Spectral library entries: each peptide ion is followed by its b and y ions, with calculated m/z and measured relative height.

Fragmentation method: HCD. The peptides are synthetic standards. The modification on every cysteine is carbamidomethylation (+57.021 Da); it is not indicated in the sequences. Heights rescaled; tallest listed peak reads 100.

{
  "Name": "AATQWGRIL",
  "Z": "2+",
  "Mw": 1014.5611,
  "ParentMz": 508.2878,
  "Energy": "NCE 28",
  "masses": [132.102,143.081,244.129,245.186,372.188,386.198,386.727,401.287,437.251,458.309,558.267,644.388,772.446,873.494],
  "heights": [21,12,10,13,4,2,7,3,12,45,4,100,27,19],
  "assignment": ["y1","b2","b3","y2","b4","b7^2","y6^2","y3","y7^2","y4","b5","y5","y6","y7"]
}

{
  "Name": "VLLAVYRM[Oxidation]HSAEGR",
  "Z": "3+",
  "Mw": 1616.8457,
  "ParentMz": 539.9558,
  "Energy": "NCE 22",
  "masses": [213.160,232.140,326.244,397.281,402.177,432.220,480.227,496.349,519.252,550.308,561.759,593.824,611.293,646.812,693.864,703.354,759.896,962.549],
  "heights": [26,3,7,4,1,3,2,1,3,3,14,3,20,46,3,100,11,1],
  "assignment": ["b2","y2","b3","b4","y7^2","y4","y8^2","b5","y5","b9^2","y9^2","b10^2","y10^2","y11^2","b12^2","y12^2","y13^2","b8"]
}

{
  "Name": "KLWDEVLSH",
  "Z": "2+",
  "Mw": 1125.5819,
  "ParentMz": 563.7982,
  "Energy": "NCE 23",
  "masses": [156.077,242.186,243.109,356.193,428.266,455.261,499.751,543.293,584.304,672.335,699.331,771.404,884.488,885.410,971.520,998.494],
  "heights": [71,24,45,16,11,8,6,29,29,5,31,15,32,100,63,69],
  "assignment": ["y1","b2","y2","y3","b3","y4","y8^2","b4","y5","b5","y6","b6","b7","y7","b8","y8"]
}

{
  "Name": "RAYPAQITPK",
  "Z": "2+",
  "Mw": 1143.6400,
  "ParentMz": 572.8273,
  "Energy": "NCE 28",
  "masses": [147.113,228.146,244.166,280.153,344.182,345.213,391.209,400.724,451.248,458.297,488.262,499.775,559.299,586.356,687.357,754.446,800.441,901.489,917.509,988.546,998.542],
  "heights": [8,1,100,2,14,17,5,6,19,2,1,1,9,1,35,4,25,96,1,2,1],
  "assignment": ["y1","b2","y2","b5^2","b6^2","y3","b3","b7^2","b8^2","y4","b4","b9^2","b5","y5","b6","y7","b7","b8","y8","y9","b9"]
}

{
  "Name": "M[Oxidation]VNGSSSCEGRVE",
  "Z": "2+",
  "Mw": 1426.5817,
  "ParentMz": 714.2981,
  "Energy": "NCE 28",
  "masses": [148.060,247.111,361.154,418.175,460.251,505.208,589.294,591.237,591.246,749.325,836.357,923.389,1010.421,1067.442,1181.467,1181.485,1280.536,1280.554],
  "heights": [5,51,22,10,14,8,13,9,9,19,25,43,22,52,100,100,9,9],
  "assignment": ["y1","b2","b3","b4","y4","b5","y5","b11^2","y11^2","y6","y7","y8","y9","y10","b11","y11","b12","y12"]
}